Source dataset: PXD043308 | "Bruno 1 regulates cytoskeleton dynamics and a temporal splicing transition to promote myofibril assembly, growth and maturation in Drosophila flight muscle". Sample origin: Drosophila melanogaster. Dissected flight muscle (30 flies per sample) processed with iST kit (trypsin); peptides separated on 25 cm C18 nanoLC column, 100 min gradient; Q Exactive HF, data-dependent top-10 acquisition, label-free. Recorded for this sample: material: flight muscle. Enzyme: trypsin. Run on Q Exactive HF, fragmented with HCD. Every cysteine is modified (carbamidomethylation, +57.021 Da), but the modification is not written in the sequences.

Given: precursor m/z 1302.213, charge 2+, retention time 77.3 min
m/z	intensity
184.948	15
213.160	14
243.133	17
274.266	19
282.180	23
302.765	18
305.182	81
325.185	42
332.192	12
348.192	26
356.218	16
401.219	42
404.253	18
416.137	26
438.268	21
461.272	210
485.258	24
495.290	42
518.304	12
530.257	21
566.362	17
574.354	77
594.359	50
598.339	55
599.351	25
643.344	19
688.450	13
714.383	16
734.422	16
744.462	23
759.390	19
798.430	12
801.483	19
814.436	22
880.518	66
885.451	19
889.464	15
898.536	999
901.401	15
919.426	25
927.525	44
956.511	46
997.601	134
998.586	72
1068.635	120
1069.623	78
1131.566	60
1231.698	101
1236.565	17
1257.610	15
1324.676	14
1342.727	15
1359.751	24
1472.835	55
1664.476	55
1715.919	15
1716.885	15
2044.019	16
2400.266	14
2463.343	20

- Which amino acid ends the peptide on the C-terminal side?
  K, that is, lysine.

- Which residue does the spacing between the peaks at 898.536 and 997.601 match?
  The match is valine (V): gap 99.065, residue mass 99.068.

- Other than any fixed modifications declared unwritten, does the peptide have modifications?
  No modifications to list.

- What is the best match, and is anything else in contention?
  IVSLFAEQNELQYAVPGGLIGVGTK - confident

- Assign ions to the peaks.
  898.54 is y10, 461.27 is y5, 997.60 is y11, 1068.64 is y12, 1231.70 is y13, 305.18 is y3, 574.35 is y6, 880.52 is y10-H2O, 1131.57 is b10, 1472.84 is y15, 495.29 is internal-PGGLIG, 325.19 is internal-AVPG, 348.19 is internal-SLF, 1359.75 is y14, 282.18 is b3-H2O, 744.46 is y8, 438.27 is internal-PGGLI, 801.48 is y9, 404.25 is y4, 243.13 is internal-EL, 1342.73 is y14-NH3, 1715.92 is y17, 213.16 is b2

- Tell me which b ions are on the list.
  b2 and b10.

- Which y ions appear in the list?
  y3, y4, y5, y6, y8, y9, y10, y11, y12, y13, y14, y15 and y17.

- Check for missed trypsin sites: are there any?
  None present.